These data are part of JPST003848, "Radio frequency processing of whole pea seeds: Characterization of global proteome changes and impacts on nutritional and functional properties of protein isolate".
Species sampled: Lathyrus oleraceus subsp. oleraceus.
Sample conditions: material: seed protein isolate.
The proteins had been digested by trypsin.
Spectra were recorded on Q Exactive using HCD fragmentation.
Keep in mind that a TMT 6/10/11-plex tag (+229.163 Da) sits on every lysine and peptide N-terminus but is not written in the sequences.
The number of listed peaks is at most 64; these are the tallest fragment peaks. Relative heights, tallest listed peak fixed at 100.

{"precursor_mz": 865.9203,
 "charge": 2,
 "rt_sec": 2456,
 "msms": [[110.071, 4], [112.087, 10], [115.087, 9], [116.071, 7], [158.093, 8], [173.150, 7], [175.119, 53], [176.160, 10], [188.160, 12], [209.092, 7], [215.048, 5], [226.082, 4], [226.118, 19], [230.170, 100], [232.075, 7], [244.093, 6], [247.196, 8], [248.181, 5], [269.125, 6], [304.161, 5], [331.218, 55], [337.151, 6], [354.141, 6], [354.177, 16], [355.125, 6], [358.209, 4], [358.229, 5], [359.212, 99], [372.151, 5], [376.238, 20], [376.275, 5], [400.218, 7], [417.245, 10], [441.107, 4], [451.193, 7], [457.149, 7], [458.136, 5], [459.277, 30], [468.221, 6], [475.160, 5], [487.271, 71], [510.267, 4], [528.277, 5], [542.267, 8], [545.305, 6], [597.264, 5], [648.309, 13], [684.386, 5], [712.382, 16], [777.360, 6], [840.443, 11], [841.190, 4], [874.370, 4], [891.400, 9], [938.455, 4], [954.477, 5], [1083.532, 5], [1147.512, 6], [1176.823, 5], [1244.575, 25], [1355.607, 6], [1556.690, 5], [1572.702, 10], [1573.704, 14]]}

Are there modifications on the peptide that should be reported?
No reportable modification.

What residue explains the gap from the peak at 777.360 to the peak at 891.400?
Between the peaks lies a gap of 114.040, matching asparagine (N), for which the residue mass is 114.043.

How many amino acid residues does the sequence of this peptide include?
12 residues.

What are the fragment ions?
m/z 175.119: y1 +R
m/z 304.161: y2 +E
m/z 417.245: y3 +L
m/z 545.305: y4 +Q
m/z 648.309: y5 +C
m/z 777.360: y6 +E
m/z 891.400: y7 +N
m/z 1147.512: y9 +QQ
m/z 1244.575: y10 +P
m/z 359.212: b1 +E
m/z 487.271: b2 +Q
m/z 712.382: b4 +PQ
m/z 840.443: b5 +Q
m/z 954.477: b6 +N
m/z 1083.532: b7 +E
m/z 158.093: y1-NH3
m/z 400.218: y3-NH3
m/z 528.277: y4-NH3
m/z 874.370: y7-NH3
m/z 1355.607: y11-NH3
m/z 331.218: a1
m/z 459.277: a2
m/z 684.386: a4
m/z 226.082: internal NE-H2O
m/z 226.118: internal QP
m/z 232.075: internal CQ
m/z 244.093: internal NE
m/z 354.141: internal QNE-H2O
m/z 354.177: internal QPQ
m/z 372.151: internal QNE
m/z 468.221: internal PQQN
m/z 475.160: internal QNEC
m/z 597.264: internal PQQNE
m/z 112.087: immonium R-NH3
m/z 230.170: tag ion

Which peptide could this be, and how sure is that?
EQPQQNECQLER
P(correct): 0.99

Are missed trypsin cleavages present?
Zero missed sites.

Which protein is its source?
Legumin A (LEGA, P02857, Pisum sativum), residues 24 to 35 (other genes whose proteins hold it: 3).

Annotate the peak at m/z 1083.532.
m/z 1083.532 is identified as b7, representing the first 7 residues (EQPQQNE), charge 1+.

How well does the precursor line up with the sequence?
Theory gives m/z 865.9201; the error is then +0.2 ppm.